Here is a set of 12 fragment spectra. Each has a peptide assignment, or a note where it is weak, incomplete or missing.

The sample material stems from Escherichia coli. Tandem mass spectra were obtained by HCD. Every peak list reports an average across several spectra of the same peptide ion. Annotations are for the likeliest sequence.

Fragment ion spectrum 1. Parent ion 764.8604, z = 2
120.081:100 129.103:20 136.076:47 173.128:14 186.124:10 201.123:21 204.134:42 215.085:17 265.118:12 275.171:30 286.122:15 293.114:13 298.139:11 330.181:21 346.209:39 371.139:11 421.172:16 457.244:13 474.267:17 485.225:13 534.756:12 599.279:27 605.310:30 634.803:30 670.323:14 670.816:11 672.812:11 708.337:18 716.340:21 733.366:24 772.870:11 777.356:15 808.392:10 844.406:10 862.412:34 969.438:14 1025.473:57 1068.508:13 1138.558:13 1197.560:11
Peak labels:
mz,ion
129.103,y1-H2O
136.076,Imm-Y
186.124,y2-H2O
204.134,y2
265.118,internal-YE-CO
275.171,y3
293.114,internal-YE
346.209,y4
421.172,internal-YEQ
457.244,y5-NH3
474.267,y5
605.310,y6
716.340,y7-NH3
733.366,y7
844.406,y8-H2O
862.412,y8
1025.473,y9
1138.558,y10
Match: AAM[Oxidation]TLYEQMQAAGK
Probability correct: 99%
Competing matches: n/a
Calculated mass: 1527.7062 Da
Matched intensity: 52%
Cleavages seen: 9 of 13

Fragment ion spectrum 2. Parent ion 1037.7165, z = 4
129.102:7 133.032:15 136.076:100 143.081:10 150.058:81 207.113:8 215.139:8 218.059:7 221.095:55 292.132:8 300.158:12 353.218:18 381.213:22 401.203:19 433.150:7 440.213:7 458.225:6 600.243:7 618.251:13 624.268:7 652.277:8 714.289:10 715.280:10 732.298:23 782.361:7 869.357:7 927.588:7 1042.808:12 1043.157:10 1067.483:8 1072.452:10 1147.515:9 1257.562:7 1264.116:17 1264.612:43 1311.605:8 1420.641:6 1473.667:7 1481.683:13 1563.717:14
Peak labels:
mz,ion
136.076,Imm-Y
143.081,internal-AA
150.058,y1
215.139,internal-LT
218.059,internal-GC[Carbamidomethyl]
221.095,y2
292.132,y3
300.158,b3
401.203,b4
433.150,internal-TGC[Carbamidomethyl]N
440.213,b5-H2O
458.225,b5
600.243,b6-H2O
618.251,b6
714.289,b7-H2O
732.298,b7
1072.452,b10
1147.515,b22^2
1563.717,b30-NH3^2
Match: ADLTGC[Carbamidomethyl]NPGWGC[Carbamidomethyl]EGAINHQLAAYGLTNTVTHNQGNYAAM
Probability correct: 90%
Competing matches: n/a
Calculated mass: 4146.8371 Da
Matched intensity: 62%
Cleavages seen: 10 of 38

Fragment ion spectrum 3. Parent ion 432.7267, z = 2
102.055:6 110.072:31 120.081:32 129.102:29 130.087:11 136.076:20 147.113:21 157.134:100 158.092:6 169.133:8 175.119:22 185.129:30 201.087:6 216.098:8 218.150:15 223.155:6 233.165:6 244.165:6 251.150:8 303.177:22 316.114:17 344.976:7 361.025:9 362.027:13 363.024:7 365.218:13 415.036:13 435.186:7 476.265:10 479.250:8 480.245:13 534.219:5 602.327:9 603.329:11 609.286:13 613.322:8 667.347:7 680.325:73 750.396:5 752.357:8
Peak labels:
mz,ion
102.055,Imm-E
120.081,Imm-F
129.102,y1-H2O
130.087,y1-NH3
147.113,y1
157.134,a2
185.129,b2
201.087,internal-AE
218.150,y2
316.114,internal-AED
365.218,y3
480.245,y4
609.286,y5
680.325,y6
Match: ALAEDFAK
Probability correct: 99%
Competing matches: n/a
Calculated mass: 863.4389 Da
Matched intensity: 58%
Cleavages seen: 6 of 7

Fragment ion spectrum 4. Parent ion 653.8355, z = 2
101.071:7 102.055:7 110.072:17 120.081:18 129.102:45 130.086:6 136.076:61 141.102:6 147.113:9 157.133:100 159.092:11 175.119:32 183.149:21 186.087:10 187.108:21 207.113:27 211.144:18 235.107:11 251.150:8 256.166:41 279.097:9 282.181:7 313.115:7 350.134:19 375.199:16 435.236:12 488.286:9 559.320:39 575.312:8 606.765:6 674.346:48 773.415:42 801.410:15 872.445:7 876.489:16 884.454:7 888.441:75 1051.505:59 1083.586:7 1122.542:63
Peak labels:
mz,ion
102.055,Imm-E
136.076,Imm-Y
157.133,a2
175.119,y1
207.113,internal-AY-CO
235.107,internal-AY
256.166,b3
279.097,internal-YD
350.134,internal-AYD
375.199,y3
488.286,y4
559.320,y5
674.346,y6
773.415,y7
888.441,y8
1051.505,y9
1122.542,y10
Match: ALAYDVDAIAER
Probability correct: 99%
Competing matches: n/a
Calculated mass: 1305.6565 Da
Matched intensity: 69%
Cleavages seen: 9 of 11

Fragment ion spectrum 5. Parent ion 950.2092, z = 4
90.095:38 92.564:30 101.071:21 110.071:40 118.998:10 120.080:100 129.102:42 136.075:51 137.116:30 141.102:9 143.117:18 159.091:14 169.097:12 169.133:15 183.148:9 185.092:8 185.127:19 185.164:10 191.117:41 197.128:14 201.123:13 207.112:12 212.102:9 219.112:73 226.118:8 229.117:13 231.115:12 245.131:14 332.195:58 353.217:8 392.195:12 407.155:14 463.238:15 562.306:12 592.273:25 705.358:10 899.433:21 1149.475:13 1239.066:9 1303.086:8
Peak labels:
mz,ion
110.071,Imm-H
120.080,Imm-F
129.102,y1-H2O
185.127,internal-IA
191.117,a2
201.123,y2-NH3
219.112,b2
229.117,internal-LD
231.115,internal-MV
245.131,internal-IM
332.195,b3
392.195,y4
407.155,internal-DSFG
463.238,b4
562.306,b5
592.273,y6
705.358,y7
899.433,y9
Match: AFIMVLDSFGIGATEDAERFGDVGADTLGHIAEACAK
Probability correct: 60%
Competing matches: n/a

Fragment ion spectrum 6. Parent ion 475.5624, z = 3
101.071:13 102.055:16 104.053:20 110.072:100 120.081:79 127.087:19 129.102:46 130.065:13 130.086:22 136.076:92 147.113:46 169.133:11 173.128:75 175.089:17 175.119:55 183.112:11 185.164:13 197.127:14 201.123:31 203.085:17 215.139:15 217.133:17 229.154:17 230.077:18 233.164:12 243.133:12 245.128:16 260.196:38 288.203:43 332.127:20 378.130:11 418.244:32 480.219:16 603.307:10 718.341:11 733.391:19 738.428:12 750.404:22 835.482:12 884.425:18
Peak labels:
mz,ion
102.055,Imm-E
104.053,Imm-M
136.076,Imm-Y
175.089,a2
175.119,y1
203.085,b2
288.203,y2
332.127,b3
603.307,y5
718.341,y6
Match: AMEIVYDEADLR
Probability correct: 99%
Competing matches: n/a
Calculated mass: 1423.6653 Da
Matched intensity: 28%
Cleavages seen: 6 of 11

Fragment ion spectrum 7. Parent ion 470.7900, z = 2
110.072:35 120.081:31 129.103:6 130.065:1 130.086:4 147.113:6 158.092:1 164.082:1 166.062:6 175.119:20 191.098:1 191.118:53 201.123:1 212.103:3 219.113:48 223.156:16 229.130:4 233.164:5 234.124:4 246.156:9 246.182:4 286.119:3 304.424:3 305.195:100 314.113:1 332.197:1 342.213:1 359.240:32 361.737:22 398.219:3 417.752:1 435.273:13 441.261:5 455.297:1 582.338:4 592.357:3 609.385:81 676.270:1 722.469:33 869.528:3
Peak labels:
mz,ion
110.072,Imm-H
120.081,Imm-F
158.092,y1-NH3
175.119,y1
191.118,a2
219.113,b2
229.130,y2-NH3
246.156,y2
305.195,y5^2
332.197,b3
342.213,y3-NH3
359.240,y3
361.737,y6^2
398.219,internal-FIH
435.273,y7^2
455.297,y4-NH3
582.338,b5
592.357,y5-NH3
609.385,y5
722.469,y6
869.528,y7
Match: AFIHILAR
Probability correct: 99%
Competing matches: n/a
Calculated mass: 939.5654 Da
Matched intensity: 87%
Cleavages seen: 6 of 7

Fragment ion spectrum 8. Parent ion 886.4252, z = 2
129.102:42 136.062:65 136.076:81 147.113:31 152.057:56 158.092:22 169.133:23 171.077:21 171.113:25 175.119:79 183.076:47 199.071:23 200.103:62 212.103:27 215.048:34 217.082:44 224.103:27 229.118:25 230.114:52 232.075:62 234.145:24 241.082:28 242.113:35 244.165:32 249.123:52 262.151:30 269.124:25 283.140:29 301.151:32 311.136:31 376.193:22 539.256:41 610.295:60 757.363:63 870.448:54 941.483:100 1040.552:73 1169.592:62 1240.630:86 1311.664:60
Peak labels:
mz,ion
136.076,Imm-Y
158.092,y1-NH3
171.113,internal-VA
175.119,y1
200.103,internal-QA
212.103,internal-TQ-H2O
229.118,internal-EV
230.114,internal-TQ
232.075,b2
262.151,y2
283.140,internal-TQA-H2O
301.151,internal-TQA
376.193,y3
539.256,y4
610.295,y5
757.363,y6
870.448,y7
941.483,y8
1040.552,y9
1169.592,y10
1240.630,y11
1311.664,y12
Match: AC[Carbamidomethyl]TQAAEVALFAYNSR
Probability correct: 99%
Competing matches: n/a
Calculated mass: 1770.8359 Da
Matched intensity: 64%
Cleavages seen: 13 of 15

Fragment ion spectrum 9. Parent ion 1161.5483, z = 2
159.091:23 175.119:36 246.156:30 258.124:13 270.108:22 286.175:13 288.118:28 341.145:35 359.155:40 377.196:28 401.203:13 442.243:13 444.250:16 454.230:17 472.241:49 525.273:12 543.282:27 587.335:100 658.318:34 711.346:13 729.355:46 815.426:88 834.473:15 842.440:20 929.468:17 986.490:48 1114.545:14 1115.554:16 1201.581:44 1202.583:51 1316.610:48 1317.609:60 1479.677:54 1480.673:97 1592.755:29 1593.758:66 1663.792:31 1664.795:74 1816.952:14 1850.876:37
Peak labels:
mz,ion
159.091,Imm-W
175.119,y1
246.156,y2
258.124,internal-WA
270.108,b3-H2O
286.175,internal-TAL
288.118,b3
341.145,b4-H2O
359.155,b4
377.196,y3
401.203,internal-DTAL
442.243,internal-ALWA
444.250,a5
454.230,b5-H2O
472.241,b5
587.335,y5
658.318,b6
711.346,b7-H2O
729.355,b7
815.426,y7
842.440,b8
929.468,y8
986.490,y9
1202.583,y11
1317.609,y12
1480.673,y13
1593.758,y14
1664.795,y15
1850.876,y16
Match: ADTALWALYDSQ[Deamidated]GNPMPLMAR
Probability correct: 70%
Competing matches: ADTALWALYDSQGN[Deamidated]PMPLMAR, probability 30%
The doubt is over which residue is modified.

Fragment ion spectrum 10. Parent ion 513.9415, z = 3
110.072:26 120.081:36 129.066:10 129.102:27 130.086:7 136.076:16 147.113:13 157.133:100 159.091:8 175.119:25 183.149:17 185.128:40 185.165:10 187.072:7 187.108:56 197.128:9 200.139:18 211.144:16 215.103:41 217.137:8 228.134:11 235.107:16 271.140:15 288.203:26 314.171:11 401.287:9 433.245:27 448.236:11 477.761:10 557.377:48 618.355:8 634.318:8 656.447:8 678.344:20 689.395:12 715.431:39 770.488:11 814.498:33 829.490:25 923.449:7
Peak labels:
mz,ion
110.072,Imm-H
120.081,Imm-F
157.133,a2
185.128,b2
271.140,internal-AQA
433.245,y4
477.761,y9^2
618.355,y6
634.318,y12-NH3^2
678.344,y13^2
689.395,y7
Match: ALAQAMHQAGKPLGF
Probability correct: 90%
Competing matches: n/a
Calculated mass: 1538.8028 Da
Matched intensity: 36%
Cleavages seen: 5 of 14

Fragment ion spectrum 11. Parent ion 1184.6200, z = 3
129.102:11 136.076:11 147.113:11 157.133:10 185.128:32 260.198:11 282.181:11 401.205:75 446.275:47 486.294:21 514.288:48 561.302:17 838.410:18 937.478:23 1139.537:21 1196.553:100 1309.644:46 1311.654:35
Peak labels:
mz,ion
129.102,y1-H2O
136.076,Imm-Y
147.113,y1
157.133,a2
185.128,b2
260.198,y2
401.205,b4
446.275,y3
486.294,a5
514.288,b5
561.302,y4
838.410,y6
937.478,y7
1139.537,y9
1196.553,y10
1309.644,y11
Match: AITDLPLPQPVVNNPSVM[Oxidation]INLIGSDVNYDWLK
Probability correct: 90%
Competing matches: n/a
Calculated mass: 3550.8382 Da
Matched intensity: 92%
Cleavages seen: 12 of 31

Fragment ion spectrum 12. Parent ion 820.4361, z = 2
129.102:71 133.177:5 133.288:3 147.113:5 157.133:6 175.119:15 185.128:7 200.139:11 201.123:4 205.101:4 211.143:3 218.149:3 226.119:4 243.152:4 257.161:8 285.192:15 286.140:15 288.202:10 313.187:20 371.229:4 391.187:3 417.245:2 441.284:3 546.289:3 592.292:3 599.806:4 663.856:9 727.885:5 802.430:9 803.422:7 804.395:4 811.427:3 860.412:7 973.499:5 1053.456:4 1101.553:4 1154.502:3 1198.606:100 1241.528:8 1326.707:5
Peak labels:
mz,ion
157.133,a2
175.119,y1
185.128,b2
257.161,internal-GAK
285.192,a4
288.202,y2
313.187,b4
417.245,y3
441.284,b5
546.289,y4
811.427,prec-H2O^2
860.412,y7
973.499,y8
Match: ALGAKPQ[Deamidated]INAEEEIR
Probability correct: 75%
Competing matches: ALGAKPQIN[Deamidated]AEEEIR, probability 25%
The doubt is over which residue is modified.